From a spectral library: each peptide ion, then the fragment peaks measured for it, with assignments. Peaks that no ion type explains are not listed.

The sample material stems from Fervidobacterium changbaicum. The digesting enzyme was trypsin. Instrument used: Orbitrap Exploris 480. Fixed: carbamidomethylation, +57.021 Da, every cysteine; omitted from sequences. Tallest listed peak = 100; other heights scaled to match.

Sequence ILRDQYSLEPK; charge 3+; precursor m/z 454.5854
#1 244.165=100.0 [y2]
#2 136.075=66.7 [Y immonium]
#3 129.102=43.1 [y1-H2O]
#4 147.113=26.0 [y1]
#5 626.361=20.9 [b5]
#6 624.827=19.8 [y10++]
#7 355.198=18.8 [y3-H2O]
#8 573.324=17.6 [y5]
#9 226.153=15.3 [y2-H2O]
#10 199.179=13.6 [a2]
#11 201.123=10.2 [int SL]
#12 130.086=9.9 [y1-NH3]
#13 568.290=9.4 [y9++]
#14 486.291=9.1 [y4]
#15 876.456=7.6 [b7]
#16 173.129=7.5 [int SL-CO]
#17 598.364=6.9 [a5]
#18 498.304=6.8 [b4]
#19 385.219=6.3 [int LRD]
#20 859.426=5.3 [b7-NH3]
#21 513.276=4.0 [int LRDQ]
#22 616.328=3.9 [y10-H2O++ 13C]
#23 129.113=3.8 [R immonium]
#24 227.141=3.8 [y2-NH3]
#25 615.831=3.7 [y10-H2O++]
#26 330.165=3.6 [int SLE]
Match probability: 99%

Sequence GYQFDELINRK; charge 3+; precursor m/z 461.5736
#1 136.076=100.0 [Y immonium]
#2 193.097=91.5 [a2]
#3 120.081=87.5 [F immonium]
#4 530.341=27.5 [y4]
#5 573.304=20.8 [y9-NH3++]
#6 887.491=19.3 [y7]
#7 417.257=17.0 [y3]
#8 129.102=16.4 [y1-H2O]
#9 772.465=16.3 [y6]
#10 572.807=15.3 [y9-H2O++]
#11 245.076=13.7 [int DE]
#12 643.424=11.5 [y5]
#13 263.104=7.9 [int FD]
#14 517.785=7.2 [y8++]
#15 377.733=7.0 [y6-H2O++]
#16 221.093=6.9 [b2]
#17 235.108=6.0 [int FD-CO]
#18 392.147=5.8 [int FDE]
#19 147.113=5.8 [y1]
#20 1034.561=4.9 [y8]
#21 386.738=4.8 [y6++]
#22 754.458=4.5 [y6-H2O]
#23 130.086=4.4 [y1-NH3]
#24 349.153=4.2 [b3]
#25 303.218=3.9 [y2]
Match probability: 99%

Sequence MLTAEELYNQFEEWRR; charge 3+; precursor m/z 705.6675
#1 935.938=100.0 [y14++]
#2 217.137=99.4 [a2]
#3 885.418=39.6 [y13++]
#4 849.897=30.0 [y12++]
#5 245.130=24.8 [b2]
#6 175.119=21.9 [y1]
#7 785.371=21.7 [y11++]
#8 992.475=19.0 [y15++]
#9 120.081=16.6 [F immonium]
#10 664.313=16.2 [y9++]
#11 720.854=13.8 [y10++]
#12 173.091=11.9 [int TA]
#13 136.075=10.1 [Y immonium]
#14 1147.526=8.1 [y8-NH3]
#15 145.097=7.6 [int TA-CO]
#16 629.313=6.9 [y4-NH3]
#17 840.885=6.2 [y12-H2O++]
#18 346.181=5.8 [b3]
#19 927.424=5.5 [y14-NH3++]
#20 517.298=4.7 [y3]
#21 328.167=4.7 [b3-H2O]
#22 431.180=4.5 [int TAEE]
#23 155.080=4.3 [int TA-H2O]
#24 159.094=3.7 [W immonium]
Match probability: 99%